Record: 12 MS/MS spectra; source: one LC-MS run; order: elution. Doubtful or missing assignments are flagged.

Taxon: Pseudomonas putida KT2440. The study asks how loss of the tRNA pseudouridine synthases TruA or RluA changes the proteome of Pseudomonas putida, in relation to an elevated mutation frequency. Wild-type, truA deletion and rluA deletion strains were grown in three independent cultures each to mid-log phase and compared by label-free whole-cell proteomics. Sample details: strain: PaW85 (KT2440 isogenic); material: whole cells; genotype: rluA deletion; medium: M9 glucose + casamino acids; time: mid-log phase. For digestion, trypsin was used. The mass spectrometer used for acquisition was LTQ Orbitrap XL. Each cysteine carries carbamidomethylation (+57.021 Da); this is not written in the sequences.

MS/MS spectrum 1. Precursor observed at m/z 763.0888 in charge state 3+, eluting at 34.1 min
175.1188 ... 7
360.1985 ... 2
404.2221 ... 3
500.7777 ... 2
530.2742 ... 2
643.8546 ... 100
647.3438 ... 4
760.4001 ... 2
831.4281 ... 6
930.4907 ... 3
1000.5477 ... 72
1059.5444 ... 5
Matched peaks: y1 +R at 175.12 | b7 at 760.40 | b10 +MPA at 1059.54
Sequence: FSQLINGMPAGAVRIVGTNALR isolated at M+2
Estimated probability: 35%

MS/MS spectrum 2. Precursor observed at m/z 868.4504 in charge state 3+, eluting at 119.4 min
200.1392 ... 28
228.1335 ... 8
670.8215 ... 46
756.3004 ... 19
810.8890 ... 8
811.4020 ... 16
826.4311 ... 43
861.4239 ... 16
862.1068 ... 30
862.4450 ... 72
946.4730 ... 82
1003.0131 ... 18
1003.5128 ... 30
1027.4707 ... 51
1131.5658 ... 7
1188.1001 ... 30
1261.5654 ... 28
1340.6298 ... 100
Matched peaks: y13 2+ at 810.89 | y14 2+ +T at 861.42 | y16 2+ +GI at 946.47 | y17 2+ +L at 1003.01 | y19 2+ +EQ at 1131.57 | y20 2+ +L at 1188.10 | b2 +QV at 228.13 | a2 at 200.14 | parent-H2O 3+ at 862.11 | parent-NH3 3+ at 862.45 | y17 2+ iso1 at 1003.51
Sequence: QVLEQLGITPDKEVITHCQTHR isolated at M+1
Estimated probability: 90%
Organism: Pseudomonas putida

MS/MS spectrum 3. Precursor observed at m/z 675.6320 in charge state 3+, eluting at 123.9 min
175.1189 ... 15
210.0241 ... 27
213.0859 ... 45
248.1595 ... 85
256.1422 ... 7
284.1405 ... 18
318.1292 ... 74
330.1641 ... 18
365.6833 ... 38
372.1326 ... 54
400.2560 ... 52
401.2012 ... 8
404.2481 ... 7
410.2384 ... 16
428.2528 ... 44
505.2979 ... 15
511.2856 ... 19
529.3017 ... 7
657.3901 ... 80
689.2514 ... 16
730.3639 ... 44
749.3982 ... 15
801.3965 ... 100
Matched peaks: y3 +PDS at 318.13 | y6 +PCN at 689.25 | b6 2+ at 330.16 | b7 +A at 730.36 | b7 2+ at 365.68 | b8 +A at 801.40 | b8 2+ at 401.20 | int. PCN at 372.13
Sequence: HVHVDAAAPWYSPCNPDS isolated at M+2
Estimated probability: 90%
Organism: Pseudomonas putida

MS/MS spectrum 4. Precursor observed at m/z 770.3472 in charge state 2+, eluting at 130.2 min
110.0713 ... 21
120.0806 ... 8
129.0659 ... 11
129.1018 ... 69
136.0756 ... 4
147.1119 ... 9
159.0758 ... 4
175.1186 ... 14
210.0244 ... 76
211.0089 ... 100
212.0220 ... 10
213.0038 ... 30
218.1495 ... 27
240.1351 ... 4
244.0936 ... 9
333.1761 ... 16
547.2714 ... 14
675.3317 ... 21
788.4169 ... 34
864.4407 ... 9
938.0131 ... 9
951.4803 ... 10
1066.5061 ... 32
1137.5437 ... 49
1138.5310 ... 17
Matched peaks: y1 +K at 147.11 | y2 +A at 218.15 | y3 +D at 333.18 | y5 +DV at 547.27 | y6 +Q at 675.33 | y7 +L at 788.42 | y8 +Y at 951.48 | y9 +D at 1066.51 | y10 +A at 1137.54 | b2 +GA at 129.07 | b3 +D at 244.09 | y1-H2O at 129.10 | immonium Y at 136.08
Sequence: GADSAADYLQDVDAK isolated at M+1
Estimated probability: 90%
Organism: Pseudomonas putida

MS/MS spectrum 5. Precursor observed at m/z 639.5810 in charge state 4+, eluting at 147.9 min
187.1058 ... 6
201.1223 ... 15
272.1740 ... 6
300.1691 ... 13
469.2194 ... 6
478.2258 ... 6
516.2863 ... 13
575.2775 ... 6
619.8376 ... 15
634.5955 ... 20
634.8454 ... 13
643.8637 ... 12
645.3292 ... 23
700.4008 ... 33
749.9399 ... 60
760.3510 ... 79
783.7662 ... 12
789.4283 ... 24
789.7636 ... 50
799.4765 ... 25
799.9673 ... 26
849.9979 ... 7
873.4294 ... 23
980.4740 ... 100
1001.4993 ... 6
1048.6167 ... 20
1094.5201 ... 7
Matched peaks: y4 at 516.29 | y5 +E at 645.33 | y6 +D at 760.35 | y7 +L at 873.43 | y8 +Q at 1001.50 | b12 2+ at 619.84
Sequence: TAAKEPVKNADLWQQLDEQVNR isolated at M+2
Estimated probability: 85%
Organism: Pseudomonas putida

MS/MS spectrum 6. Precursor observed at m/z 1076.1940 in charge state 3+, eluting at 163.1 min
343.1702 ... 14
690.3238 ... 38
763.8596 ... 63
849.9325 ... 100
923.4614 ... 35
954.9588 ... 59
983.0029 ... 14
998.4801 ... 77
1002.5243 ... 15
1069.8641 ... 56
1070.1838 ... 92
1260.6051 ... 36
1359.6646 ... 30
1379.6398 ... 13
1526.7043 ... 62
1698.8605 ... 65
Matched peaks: y10 at 1002.52 | y12 +EE at 1260.61 | y13 +V at 1359.66 | y17 at 1698.86 | y17 2+ at 849.93 | y18 2+ +F at 923.46 | b3 +RAD at 343.17 | b12 at 1379.64 | b12 2+ at 690.32 | b13 +F at 1526.70 | b13 2+ at 763.86 | parent-NH3 3+ at 1069.86
Sequence: RADTQHQGGLWEFPGGKVEEGESVEAALAR isolated at M+2
Estimated probability: 60%

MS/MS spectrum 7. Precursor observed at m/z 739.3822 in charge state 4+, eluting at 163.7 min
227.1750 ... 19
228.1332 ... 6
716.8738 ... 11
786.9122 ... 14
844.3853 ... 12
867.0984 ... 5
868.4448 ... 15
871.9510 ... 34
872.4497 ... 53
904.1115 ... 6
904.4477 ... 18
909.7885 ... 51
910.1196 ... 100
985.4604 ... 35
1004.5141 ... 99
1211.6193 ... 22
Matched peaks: y9 at 1004.51 | y12 2+ +WNK at 716.87 | y15 2+ +PNV at 871.95 | y23 3+ at 909.79 | b2 +LI at 227.18 | b10 at 1211.62 | y15 2+ iso1 at 872.45 | y23 3+ iso1 at 910.12
Sequence: LIEVNRELEDPNVWNKPEYAQALGR isolated at M+1
Estimated probability: 55%

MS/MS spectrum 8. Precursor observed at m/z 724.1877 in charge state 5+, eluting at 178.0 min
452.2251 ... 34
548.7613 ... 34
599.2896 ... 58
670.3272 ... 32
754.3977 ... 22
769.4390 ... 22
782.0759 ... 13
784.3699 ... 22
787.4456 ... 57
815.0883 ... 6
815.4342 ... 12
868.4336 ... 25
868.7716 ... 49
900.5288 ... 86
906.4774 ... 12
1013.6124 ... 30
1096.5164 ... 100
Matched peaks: y3 +YNR at 452.23 | y4 +F at 599.29 | y5 +A at 670.33 | y6 +N at 784.37 | y10 at 1096.52 | y10 2+ at 548.76 | y21 3+ at 782.08 | y22 3+ +V at 815.09 | y23 3+ +C at 868.43 | b7 at 787.45 | b8 +L at 900.53 | b9 +L at 1013.61 | b7-H2O at 769.44 | y23 3+ iso1 at 868.77
Sequence: LRVPYGTLLCVSDKPLHSEIKLPGSANAFYNR isolated at M+1
Estimated probability: 90%
Organism: Pseudomonas putida

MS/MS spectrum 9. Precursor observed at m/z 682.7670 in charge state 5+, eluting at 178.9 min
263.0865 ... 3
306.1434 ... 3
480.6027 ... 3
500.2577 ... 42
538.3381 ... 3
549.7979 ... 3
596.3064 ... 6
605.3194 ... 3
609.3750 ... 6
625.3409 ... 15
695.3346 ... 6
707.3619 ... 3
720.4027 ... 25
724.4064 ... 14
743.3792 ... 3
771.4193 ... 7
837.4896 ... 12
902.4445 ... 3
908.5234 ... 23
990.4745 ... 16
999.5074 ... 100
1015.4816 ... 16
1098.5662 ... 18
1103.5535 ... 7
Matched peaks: y5 at 625.34 | y6 +V at 724.41 | y7 +L at 837.49 | y8 +A at 908.52 | y13 2+ at 720.40 | y13 3+ at 480.60 | b6 at 538.34 | b7 +A at 609.38
Sequence: KAGPALAAGCTM[+15.9949]VLKPASQTPYSALALVELAHR isolated at M+1
Estimated probability: 60%

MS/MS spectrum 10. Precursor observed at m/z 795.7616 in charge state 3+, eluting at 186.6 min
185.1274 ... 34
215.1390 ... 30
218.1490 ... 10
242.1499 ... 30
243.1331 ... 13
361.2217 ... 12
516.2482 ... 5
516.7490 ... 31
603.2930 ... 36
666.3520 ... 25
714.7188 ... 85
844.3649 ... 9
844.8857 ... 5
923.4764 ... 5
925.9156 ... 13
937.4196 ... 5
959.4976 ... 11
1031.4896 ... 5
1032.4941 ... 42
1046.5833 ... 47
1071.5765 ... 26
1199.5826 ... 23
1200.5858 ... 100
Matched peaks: y2 +AK at 218.15 | y9 at 959.50 | y18 2+ at 923.48 | y21 2+ +PAK at 1071.58 | y21 3+ at 714.72 | b2 +IE at 243.13 | a2 at 215.14
Sequence: IEPAKVEAMVAASKEDLLAAEAK isolated at M+1
Estimated probability: 60%

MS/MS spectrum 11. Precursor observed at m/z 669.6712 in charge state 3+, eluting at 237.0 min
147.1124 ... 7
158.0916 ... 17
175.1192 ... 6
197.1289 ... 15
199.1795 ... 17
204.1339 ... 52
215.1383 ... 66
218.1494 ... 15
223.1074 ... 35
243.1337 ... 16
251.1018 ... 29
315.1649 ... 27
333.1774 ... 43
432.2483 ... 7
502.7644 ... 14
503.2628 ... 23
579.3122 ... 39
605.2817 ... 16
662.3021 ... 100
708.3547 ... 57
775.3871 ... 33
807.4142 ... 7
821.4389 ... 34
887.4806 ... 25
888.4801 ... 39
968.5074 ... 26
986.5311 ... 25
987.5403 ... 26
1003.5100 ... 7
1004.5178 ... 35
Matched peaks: y1 +K at 147.11 | y2 +G at 204.13 | y3 +E at 333.18 | y4 +V at 432.25 | y5 +F at 579.31 | y6 +E at 708.35 | y7 +L at 821.44 | y8 +F at 968.51 | b2 +EI at 243.13 | y3-H2O at 315.16 | a2 at 215.14 | int. SY-CO at 223.11 | int. SY at 251.10
Sequence: EISYISTGGGAFLEFVEGK isolated at M+3
Estimated probability: 99%
Organism: Pseudomonas putida

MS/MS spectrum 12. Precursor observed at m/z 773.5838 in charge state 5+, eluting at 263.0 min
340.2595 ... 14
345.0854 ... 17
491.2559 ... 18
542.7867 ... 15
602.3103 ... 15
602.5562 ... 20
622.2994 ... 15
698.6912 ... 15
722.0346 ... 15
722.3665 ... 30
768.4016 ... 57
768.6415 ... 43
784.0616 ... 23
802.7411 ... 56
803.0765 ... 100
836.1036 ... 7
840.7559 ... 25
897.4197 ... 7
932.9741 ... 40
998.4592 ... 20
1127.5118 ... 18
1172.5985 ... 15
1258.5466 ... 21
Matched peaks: y4 at 491.26 | y5 +M at 622.30 | y7 +FQ at 897.42 | y8 +T at 998.46 | y9 +E at 1127.51 | y10 +M at 1258.55 | b10 2+ at 542.79 | b21 3+ at 722.03 | b24 3+ +GQG at 802.74 | b21 3+ iso1 at 722.37 | b24 3+ iso1 at 803.08
Sequence: RNDTVGDKVVPISIHGDAAFAGQGVVMETFQMSQTR isolated at M+2
Estimated probability: 40%
Alternatives: RNDSVGDKVLPISIHGDAAFAGQGVVMETFQMSQTR isolated at M+2, 40%